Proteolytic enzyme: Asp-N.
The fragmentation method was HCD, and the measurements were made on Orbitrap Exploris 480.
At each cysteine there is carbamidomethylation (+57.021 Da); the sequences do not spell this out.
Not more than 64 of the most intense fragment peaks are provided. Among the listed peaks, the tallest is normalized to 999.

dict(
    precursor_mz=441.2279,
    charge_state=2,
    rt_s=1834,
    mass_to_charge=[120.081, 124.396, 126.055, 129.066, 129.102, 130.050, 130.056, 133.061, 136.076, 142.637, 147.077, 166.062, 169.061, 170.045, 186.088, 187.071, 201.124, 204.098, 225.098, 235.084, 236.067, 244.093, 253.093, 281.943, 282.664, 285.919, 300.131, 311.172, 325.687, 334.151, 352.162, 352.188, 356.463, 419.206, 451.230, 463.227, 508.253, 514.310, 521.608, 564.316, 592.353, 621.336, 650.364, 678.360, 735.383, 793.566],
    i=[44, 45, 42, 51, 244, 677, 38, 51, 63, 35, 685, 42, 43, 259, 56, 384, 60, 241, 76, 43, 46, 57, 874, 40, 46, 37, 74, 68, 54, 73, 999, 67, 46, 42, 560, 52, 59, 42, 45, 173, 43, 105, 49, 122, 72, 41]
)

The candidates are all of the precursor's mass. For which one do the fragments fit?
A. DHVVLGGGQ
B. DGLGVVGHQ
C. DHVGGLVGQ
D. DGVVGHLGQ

It is A, DHVVLGGGQ. Looking at matched b and y ions, we get 11 for A, 2 for B, 6 for C and 4 for D.

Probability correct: 99%
Ions assigned:
129.066 y1-H2O
130.050 y1-NH3
147.077 y1
186.088 y2-H2O
187.071 y2-NH3
204.098 y2
225.098 a2
235.084 b2-H2O
244.093 y3-NH3
253.093 b2
282.664 b5++
300.131 y4-H2O
311.172 b6++
334.151 b3-H2O
352.162 b3
451.230 b4
564.316 b5
621.336 b6
650.364 a7
678.360 b7
735.383 b8